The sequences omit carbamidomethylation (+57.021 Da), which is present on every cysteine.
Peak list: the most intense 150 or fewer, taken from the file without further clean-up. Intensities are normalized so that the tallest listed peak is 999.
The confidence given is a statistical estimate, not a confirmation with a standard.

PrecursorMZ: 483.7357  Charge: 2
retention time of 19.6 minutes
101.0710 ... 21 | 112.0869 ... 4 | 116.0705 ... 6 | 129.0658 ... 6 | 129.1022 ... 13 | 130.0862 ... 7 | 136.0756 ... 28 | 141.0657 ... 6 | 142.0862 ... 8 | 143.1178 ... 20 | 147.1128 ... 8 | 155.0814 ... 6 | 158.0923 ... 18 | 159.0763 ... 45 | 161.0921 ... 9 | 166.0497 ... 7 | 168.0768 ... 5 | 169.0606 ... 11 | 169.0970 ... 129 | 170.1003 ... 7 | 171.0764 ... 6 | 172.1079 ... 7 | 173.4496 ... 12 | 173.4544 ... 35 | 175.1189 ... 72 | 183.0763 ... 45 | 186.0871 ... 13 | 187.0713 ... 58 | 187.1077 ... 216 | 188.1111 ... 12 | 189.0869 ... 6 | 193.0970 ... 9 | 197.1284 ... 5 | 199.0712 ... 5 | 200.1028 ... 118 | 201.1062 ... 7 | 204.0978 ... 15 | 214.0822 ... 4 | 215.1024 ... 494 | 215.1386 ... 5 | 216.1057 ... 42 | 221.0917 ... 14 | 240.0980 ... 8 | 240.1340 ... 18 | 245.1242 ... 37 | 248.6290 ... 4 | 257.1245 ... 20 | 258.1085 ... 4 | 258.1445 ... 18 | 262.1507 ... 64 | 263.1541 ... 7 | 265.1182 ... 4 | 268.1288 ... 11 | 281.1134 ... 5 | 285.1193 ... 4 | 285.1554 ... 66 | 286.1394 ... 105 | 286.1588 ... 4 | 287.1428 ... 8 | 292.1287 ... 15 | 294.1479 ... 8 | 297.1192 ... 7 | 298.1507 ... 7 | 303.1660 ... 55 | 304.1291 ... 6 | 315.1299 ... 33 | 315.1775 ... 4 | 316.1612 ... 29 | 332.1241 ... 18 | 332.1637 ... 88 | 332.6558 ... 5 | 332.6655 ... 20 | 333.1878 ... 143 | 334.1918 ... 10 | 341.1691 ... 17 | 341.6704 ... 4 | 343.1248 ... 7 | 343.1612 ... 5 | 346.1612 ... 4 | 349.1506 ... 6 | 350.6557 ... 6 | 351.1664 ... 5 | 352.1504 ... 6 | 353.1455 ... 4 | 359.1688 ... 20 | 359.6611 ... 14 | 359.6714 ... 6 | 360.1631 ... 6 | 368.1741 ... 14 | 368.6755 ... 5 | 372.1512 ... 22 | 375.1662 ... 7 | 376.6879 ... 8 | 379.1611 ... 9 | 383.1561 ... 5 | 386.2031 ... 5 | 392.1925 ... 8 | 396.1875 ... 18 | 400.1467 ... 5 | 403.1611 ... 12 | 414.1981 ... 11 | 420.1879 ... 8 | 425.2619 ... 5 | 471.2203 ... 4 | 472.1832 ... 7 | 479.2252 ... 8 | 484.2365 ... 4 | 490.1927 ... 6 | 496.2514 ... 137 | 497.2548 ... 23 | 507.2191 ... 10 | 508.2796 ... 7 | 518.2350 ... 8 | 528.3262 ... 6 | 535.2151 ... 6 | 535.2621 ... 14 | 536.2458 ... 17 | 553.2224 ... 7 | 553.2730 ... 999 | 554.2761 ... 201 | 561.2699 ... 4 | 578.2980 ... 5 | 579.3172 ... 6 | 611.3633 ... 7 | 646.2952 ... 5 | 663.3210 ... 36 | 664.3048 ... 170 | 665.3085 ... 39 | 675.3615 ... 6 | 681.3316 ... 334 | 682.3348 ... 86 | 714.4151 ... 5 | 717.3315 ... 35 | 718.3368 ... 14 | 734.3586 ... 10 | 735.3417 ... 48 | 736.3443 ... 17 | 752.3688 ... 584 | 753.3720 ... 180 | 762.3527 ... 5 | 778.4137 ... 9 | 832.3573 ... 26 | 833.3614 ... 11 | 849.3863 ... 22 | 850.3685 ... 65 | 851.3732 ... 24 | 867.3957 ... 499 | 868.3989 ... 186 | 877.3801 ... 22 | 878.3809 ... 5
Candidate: VDAQGYASR
Confidence in the match: 0.99
Modifications: none
Formula: C40H63N13O15
Precursor error: +0.2 ppm
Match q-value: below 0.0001
Protein: Putative nickel-responsive regulator (nikR, A0AA86DZP7)
Taxon: Sulfurospirillum multivorans
Precursor neutral mass: 965.457 Da
Identified fragments: 101.07 [Imm-Q] | 112.09 [Imm-R-NH3] | 136.08 [Imm-Y] | 141.07 [int(AS-H2O)] | 158.09 [y1-NH3] | 159.08 [int(AS)] | 172.11 [int(AQ-CO)] | 175.12 [y1] | 186.09 [int(QG)] | 187.07 [int(DA)] | 187.11 [a2] | 188.11 [a2 isotope] | 193.10 [int(GY-CO)] | 200.10 [int(AQ)] | 201.11 [int(AQ) isotope] | 215.10 [b2] | 216.11 [b2 isotope] | 221.09 [int(GY)] | 245.12 [y2-NH3] | 248.63 [y4^2] | 257.12 [int(AQG)] | 258.14 [a3] | 262.15 [y2] | 263.15 [y2 isotope] | 268.13 [b3-H2O] | 286.14 [b3] | 287.14 [b3 isotope] | 292.13 [int(GYA)] | 315.13 [int(DAQ)] | 315.18 [y3-H2O] | 316.16 [y3-NH3] | 332.16 [y6-H2O^2] | 332.66 [y6-NH3^2] | 332.67 [y6-H2O^2 isotope] | 333.19 [y3] | 334.19 [y3 isotope] | 341.17 [y6^2] | 341.67 [y6^2 isotope] | 349.15 [int(QGY)] | 368.17 [y7-NH3^2] | 368.68 [y7-NH3^2 isotope] | 372.15 [int(DAQG)] | 376.69 [y7^2] | 379.16 [int(GYAS)] | 386.20 [a4] | 396.19 [b4-H2O] | 414.20 [b4] | 420.19 [int(AQGY)] | 471.22 [b5] | 479.23 [y4-NH3] | 496.25 [y4] | 497.25 [y4 isotope] | 535.26 [y5-H2O] | 536.25 [y5-NH3] | 553.27 [y5] | 554.28 [y5 isotope] | 663.32 [y6-H2O] | 664.30 [y6-NH3] | 665.31 [y6-NH3 isotope] | 681.33 [y6] | 682.33 [y6 isotope] | 734.36 [y7-H2O] | 735.34 [y7-NH3] | 736.34 [y7-NH3 isotope] | 752.37 [y7] | 753.37 [y7 isotope] | 849.39 [y8-H2O] | 850.37 [y8-NH3] | 851.37 [y8-NH3 isotope] | 867.40 [y8] | 868.40 [y8 isotope]

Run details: Species in the dataset: Sulfurospirillum multivorans and Sulfurospirillum cavolei NBRC 109482. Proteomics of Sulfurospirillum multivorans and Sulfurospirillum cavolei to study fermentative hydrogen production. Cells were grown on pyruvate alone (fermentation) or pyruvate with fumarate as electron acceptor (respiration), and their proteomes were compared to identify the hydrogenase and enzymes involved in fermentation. Sample conditions: material: cells; extract: crude extract, short SDS gel cleanup. Digestion protease: trypsin. How were the spectra acquired? On Orbitrap Fusion, using HCD.